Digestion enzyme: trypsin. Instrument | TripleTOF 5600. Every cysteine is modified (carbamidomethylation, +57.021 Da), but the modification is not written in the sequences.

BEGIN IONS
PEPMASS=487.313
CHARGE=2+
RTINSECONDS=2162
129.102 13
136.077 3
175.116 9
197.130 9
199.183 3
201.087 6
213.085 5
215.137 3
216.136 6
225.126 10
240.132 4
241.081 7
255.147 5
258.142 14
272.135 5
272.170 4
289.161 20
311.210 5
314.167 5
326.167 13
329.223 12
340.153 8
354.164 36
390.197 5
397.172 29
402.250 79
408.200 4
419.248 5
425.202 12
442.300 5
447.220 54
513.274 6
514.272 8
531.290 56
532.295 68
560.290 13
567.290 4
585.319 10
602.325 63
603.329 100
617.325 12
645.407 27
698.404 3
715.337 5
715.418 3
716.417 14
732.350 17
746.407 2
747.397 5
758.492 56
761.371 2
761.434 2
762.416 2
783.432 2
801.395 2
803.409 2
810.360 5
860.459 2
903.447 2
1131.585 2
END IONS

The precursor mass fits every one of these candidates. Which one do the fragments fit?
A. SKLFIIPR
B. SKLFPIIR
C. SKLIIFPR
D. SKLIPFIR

C = SKLIIFPR.

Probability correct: 98%
Ion assignments: y6 758.492; y5 645.407; b3 329.223; y1 175.116; b2 216.136; y2-NH3 255.147; y3 419.248; b4 442.300; b3-H2O 311.210; y2 272.170